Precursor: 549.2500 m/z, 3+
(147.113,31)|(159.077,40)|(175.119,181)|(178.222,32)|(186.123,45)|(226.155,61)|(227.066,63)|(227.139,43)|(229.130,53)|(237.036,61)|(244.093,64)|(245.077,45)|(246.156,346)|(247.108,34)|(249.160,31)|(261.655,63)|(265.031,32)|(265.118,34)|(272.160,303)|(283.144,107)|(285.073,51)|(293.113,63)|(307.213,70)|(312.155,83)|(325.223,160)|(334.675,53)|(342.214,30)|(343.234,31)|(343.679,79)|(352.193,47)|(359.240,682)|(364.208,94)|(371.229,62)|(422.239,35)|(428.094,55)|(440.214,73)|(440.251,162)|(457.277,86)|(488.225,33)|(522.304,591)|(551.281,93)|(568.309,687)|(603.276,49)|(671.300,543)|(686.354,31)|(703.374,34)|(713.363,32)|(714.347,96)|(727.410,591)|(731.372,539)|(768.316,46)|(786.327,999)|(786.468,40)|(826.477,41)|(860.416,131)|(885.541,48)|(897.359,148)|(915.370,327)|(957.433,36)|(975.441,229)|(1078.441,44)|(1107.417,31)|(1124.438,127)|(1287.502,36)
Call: KPVDQYEDC(mmts)YLAR [99%]
Mods: methylthio (MMTS) blocking on C9
Mass error: +0.3 ppm
Cleavages seen: 11 of 12
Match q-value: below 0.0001
Taxon: Mus musculus
Precursor neutral mass: 1644.728 Da
Order not shown by the fragments: K1-P2
Matched peaks: 175.119 [y1], 226.155 [b2], 227.066 [int(ED-H2O)], 229.130 [y2-NH3], 237.036 [int(DC(mmts)-CO)], 244.093 [int(DQ)], 245.077 [int(ED)], 246.156 [y2], 261.655 [y4 2+], 265.031 [int(DC(mmts))], 265.118 [int(YE-CO)], 293.113 [int(YE)], 307.213 [b3-H2O], 312.155 [int(PVD)], 325.223 [b3], 342.214 [y3-NH3], 359.240 [y3], 422.239 [b4-H2O], 428.094 [int(DC(mmts)Y)], 440.214 [int(PVDQ)], 440.251 [b4], 488.225 [b8 2+], 522.304 [y4], 551.281 [b5-NH3], 568.309 [b5], 603.276 [int(PVDQY)], 671.300 [y5], 703.374 [a6], 713.363 [b6-H2O], 714.347 [b6-NH3], 731.372 [b6], 768.316 [y6-H2O], 786.327 [y6], 860.416 [b7], 897.359 [y7-H2O], 915.370 [y7], 957.433 [b8-H2O], 975.441 [b8], 1078.441 [y8], 1107.417 [b9-NH3], 1124.438 [b9], 1287.502 [b10]

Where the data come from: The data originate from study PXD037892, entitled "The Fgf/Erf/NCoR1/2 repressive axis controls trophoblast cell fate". Origin (species): Mus musculus. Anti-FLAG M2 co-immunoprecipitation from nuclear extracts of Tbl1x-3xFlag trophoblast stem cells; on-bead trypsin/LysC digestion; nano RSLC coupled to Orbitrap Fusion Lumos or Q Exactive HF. Experimental condition: strain: TSGFP trophoblast stem cell line; material: trophoblast stem cells; genotype: Tbl1x-3xFlag overexpression; treatment: PD0325901; dose: 3 µM; extract: anti-FLAG co-immunoprecipitation of nuclear extract, on-bead digest; method: Orbitrap Fusion Lumos. The protease used was trypsin. Dissociation method: HCD.